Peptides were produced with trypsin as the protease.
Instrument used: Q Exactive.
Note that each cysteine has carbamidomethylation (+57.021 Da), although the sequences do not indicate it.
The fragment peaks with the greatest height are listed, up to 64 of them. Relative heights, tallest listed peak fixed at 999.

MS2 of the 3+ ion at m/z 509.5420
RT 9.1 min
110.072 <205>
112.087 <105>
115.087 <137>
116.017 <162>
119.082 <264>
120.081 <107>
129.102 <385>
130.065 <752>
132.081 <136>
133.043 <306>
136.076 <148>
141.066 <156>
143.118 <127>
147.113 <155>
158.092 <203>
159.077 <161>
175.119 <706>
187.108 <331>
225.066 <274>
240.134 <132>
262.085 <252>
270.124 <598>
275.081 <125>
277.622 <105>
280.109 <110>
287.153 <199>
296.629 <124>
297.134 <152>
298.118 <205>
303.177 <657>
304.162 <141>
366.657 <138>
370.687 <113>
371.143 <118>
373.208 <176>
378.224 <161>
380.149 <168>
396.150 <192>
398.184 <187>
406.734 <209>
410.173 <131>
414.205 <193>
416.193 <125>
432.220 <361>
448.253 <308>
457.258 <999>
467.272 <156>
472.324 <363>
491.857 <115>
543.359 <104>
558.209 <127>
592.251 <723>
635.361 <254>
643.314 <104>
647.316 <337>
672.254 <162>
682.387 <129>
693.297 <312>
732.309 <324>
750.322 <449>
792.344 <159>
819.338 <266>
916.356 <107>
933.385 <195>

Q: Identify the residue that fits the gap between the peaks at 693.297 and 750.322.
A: The residue matching the gap of 57.025 is glycine (G), residue mass 57.021.

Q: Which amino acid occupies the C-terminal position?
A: R, that is, arginine.

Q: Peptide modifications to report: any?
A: None.

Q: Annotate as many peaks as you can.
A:
y(1) +R: 175.119
y(2) +Q: 303.177
y(3) +E: 432.220
y(4) +C: 592.251
y(4)^2: 296.629
y(5) +T: 693.297
y(6) +G: 750.322
b(3) +QWT: 416.193
y(1)-17: 158.092
y(3)-18: 414.205
y(6)-18: 732.309
y(6)-18^2: 366.657
y(7)-18: 819.338
y(7)-18^2: 410.173
y(8)-18: 933.385
b(2)-18: 297.134
b(2)-17: 298.118
b(3)-18: 398.184
b(4)-18: 558.209
b(5)-18: 672.254
a(2): 287.153
Imm-R-17: 112.087
Imm-C(cam): 133.043

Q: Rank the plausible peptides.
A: QWTCNSGTCEQR
Probability: 0.99
Runners-up: none close